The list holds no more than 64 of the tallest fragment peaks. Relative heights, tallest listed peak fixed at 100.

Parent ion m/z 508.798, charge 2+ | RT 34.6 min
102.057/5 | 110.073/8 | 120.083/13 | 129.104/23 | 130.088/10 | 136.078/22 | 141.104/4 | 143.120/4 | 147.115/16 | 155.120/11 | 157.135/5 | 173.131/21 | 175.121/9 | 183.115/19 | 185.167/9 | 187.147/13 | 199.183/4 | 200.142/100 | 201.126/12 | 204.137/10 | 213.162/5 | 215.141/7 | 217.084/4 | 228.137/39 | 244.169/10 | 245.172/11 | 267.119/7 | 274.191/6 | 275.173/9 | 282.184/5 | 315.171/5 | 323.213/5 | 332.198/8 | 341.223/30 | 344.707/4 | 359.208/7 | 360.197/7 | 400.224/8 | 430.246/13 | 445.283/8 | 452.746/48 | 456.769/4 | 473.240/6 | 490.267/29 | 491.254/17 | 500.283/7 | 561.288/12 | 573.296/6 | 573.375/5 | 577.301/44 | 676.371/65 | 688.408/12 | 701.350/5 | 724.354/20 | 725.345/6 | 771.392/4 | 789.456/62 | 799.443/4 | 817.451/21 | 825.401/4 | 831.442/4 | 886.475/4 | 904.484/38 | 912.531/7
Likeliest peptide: NLLVSSQGAK
Confidence: almost certain, 99%
Also possible: -
Chemical formula: C43H77N13O15; Monoisotopic mass: 1015.5662 Da; Explained intensity: 50%; Bonds covered: 7 of 9; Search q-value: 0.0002; Precursor neutral mass: 1015.581 Da; Residues the ladder does not order: N1-L2, S6-Q7
Marked peaks: 147.115: y1, 275.173: y3, 490.267: y5, 577.301: y6, 676.371: y7, 789.456: y8, 228.137: b2, 341.223: b3, 799.443: b8, 129.104: y1-H2O, 130.088: y1-NH3, 201.126: y2-NH3, 473.240: y5-NH3, 323.213: b3-H2O, 200.142: a2, 500.283: p-NH3(2+), 185.167: internal-LV-CO, 213.162: internal-LV

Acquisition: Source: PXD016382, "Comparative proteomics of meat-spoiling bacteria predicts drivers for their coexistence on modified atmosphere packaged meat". Sample conditions: material: bacterial cells; medium: meat simulation medium; time: exponential growth phase. Cleavage enzyme: trypsin. MS2 spectra: HCD, acquired on Q Exactive HF-X.